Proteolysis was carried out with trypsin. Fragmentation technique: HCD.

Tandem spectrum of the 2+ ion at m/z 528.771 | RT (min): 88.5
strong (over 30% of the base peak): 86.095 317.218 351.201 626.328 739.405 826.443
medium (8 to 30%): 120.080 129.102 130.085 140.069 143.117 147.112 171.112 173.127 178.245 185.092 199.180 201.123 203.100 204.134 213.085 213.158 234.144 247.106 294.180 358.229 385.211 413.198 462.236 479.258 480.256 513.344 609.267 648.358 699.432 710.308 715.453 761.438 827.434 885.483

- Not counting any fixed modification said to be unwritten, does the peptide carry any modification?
  No, nothing to report.

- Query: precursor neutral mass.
  That works out to 1055.527 Da: (m/z − 1.00728) × 2.

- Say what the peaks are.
  y(1) +K (147.112), y(2) +F (294.180), y(3) +G (351.201), y(4) +Q (479.258), y(5) +F (626.328), y(6) +L (739.405), y(7) +S (826.443), y(1)-18 (129.102), y(1)-17 (130.085), y(4)-17 (462.236), b(2)-18 (213.085), b(4)-18 (413.198), a(2) (203.100), SL-28 internal (173.127), SL internal (201.123), Imm-L/I (86.095), Imm-F (120.080)

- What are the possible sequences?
  ETSLFQGFK
How sure: confident, 99%

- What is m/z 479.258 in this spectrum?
  The annotation at m/z 479.258 is y(4), which stands for the last 4 residues (QGFK), charge 1+.